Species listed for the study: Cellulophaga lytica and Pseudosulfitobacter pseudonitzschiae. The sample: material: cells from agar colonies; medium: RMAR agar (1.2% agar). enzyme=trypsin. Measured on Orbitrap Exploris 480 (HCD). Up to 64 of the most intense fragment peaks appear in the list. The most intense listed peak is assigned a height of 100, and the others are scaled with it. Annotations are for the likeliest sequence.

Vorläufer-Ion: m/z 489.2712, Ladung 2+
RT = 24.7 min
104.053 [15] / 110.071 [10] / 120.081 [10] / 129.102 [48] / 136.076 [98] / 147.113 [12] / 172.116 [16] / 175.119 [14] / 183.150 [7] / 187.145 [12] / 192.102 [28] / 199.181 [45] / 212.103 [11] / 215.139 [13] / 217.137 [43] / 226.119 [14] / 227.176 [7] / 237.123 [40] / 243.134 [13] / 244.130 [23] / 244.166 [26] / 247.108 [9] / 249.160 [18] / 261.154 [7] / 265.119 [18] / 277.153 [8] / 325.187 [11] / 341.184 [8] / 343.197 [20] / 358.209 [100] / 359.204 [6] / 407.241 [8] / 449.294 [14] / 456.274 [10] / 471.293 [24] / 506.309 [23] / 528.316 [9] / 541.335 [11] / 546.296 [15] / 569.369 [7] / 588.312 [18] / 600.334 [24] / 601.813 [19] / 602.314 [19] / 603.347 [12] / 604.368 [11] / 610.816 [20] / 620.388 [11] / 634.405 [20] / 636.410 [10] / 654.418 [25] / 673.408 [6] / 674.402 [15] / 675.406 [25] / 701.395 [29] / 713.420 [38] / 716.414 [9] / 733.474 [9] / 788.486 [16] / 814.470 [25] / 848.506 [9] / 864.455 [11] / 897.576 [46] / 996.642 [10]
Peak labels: 147.113 [y1] | 261.154 [y2] | 358.209 [y3] | 471.293 [y4] | 600.334 [y5] | 713.420 [y6] | 814.470 [y7] | 265.119 [b2] | 129.102 [y1-H2O] | 244.130 [y2-NH3] | 341.184 [y3-NH3] | 247.108 [b2-H2O] | 602.314 [b5-H2O] | 237.123 [a2] | 325.187 [IPN internal] | 136.076 [Y immonium]
Possible sequences: {"YTIEIPNK": "99%"}
Precursor mass error: +5.0 ppm; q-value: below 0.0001; Neutral mass: 976.528 Da